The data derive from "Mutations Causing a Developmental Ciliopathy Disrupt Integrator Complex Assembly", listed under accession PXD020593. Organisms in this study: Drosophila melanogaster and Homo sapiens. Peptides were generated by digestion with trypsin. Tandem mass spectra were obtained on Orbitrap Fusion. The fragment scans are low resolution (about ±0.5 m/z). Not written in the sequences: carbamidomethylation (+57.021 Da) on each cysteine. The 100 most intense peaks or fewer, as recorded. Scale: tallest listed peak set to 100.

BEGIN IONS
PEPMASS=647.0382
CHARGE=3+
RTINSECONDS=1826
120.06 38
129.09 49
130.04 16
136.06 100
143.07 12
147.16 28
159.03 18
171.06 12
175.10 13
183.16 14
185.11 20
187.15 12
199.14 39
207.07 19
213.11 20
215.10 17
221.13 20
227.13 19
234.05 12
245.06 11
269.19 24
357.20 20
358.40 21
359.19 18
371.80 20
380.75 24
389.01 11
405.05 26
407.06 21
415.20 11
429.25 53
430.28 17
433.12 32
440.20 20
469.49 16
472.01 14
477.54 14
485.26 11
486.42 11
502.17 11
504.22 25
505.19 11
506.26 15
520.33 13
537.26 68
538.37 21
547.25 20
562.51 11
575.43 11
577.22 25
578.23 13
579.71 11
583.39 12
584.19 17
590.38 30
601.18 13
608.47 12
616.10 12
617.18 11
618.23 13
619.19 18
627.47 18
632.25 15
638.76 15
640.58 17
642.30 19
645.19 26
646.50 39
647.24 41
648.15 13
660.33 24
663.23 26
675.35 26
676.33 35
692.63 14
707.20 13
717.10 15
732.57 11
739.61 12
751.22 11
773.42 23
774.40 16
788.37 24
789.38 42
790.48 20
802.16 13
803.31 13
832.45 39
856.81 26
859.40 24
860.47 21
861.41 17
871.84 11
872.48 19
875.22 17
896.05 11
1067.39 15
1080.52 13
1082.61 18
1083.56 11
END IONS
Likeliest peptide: THHEGTPPPLVLLSLLSK
Confidence: 99%
Competing matches: none
PTMs: none
Formula: C89H147N23O25
Theoretical neutral mass: 1938.0938 Da
Precursor error: -0.6 ppm
Backbone bonds with an ion: 10 of 17
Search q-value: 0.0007
Protein match: LP20791p (Dmel\CG13124, Q9VL73)
Residues: 404-421
Species: Drosophila melanogaster
Precursor neutral mass: 1938.093 Da
Order not shown by the fragments: T1-H2, H3-T6, P9-L10, S14-L16
Ion assignments:
147.16	y1
234.05	y2
547.25	y5
660.33	y6
773.42	y7
872.48	y8
1082.61	y10
590.38	y11 2+
120.06	b2 2+
663.23	b6
380.75	b7 2+
429.25	b8 2+
1067.39	b10
640.58	b12 2+
129.09	y1-H2O
1083.56	y10 M+1